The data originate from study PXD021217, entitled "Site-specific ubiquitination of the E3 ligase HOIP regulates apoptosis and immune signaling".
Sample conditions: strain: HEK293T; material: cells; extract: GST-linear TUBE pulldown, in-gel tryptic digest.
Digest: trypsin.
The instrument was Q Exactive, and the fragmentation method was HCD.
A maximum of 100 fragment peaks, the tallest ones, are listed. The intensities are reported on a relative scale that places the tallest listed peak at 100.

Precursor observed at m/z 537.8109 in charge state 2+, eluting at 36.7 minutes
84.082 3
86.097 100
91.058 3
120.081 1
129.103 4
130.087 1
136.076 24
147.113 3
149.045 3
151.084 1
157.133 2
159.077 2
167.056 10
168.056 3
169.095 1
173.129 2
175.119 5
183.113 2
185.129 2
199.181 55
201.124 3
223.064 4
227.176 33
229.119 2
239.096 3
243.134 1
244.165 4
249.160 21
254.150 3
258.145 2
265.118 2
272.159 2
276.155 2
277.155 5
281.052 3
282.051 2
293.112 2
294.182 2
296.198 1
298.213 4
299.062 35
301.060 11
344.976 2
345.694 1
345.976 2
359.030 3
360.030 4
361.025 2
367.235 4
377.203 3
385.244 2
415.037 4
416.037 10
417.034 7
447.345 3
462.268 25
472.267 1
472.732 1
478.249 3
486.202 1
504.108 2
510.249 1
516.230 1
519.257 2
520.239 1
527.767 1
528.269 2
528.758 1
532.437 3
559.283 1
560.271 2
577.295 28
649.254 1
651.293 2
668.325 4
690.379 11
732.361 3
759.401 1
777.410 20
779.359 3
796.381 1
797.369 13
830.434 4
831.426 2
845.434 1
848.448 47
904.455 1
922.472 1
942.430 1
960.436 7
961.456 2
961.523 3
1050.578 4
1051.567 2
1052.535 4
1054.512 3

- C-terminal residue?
  It is arginine (R).

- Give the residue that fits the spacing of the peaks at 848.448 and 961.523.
  With a residue mass of 113.084, leucine or isoleucine (L/I) matches the gap of 113.075.

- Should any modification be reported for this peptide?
  Yes. On the peptide: deamidation on N6.

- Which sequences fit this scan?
  LLASIN(deam)STVR
P(correct): 99%

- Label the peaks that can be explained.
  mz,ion
175.119,y1
462.268,y4
577.295,y5
690.379,y6
345.694,y6^2
777.410,y7
848.448,y8
961.523,y9
227.176,b2
298.213,b3
385.244,b4
559.283,y5-H2O
560.271,y5-NH3
759.401,y7-H2O
830.434,y8-H2O
831.426,y8-NH3
472.267,y9-H2O^2
367.235,b4-H2O
199.181,a2
157.133,internal-LA-CO
159.077,internal-AS
173.129,internal-SI-CO
183.113,internal-SI-H2O
185.129,internal-LA
201.124,internal-SI
229.119,internal-IN(deam)
254.150,internal-LAS-H2O
272.159,internal-LAS
86.097,imm. L/I

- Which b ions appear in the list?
  b2, b3 and b4.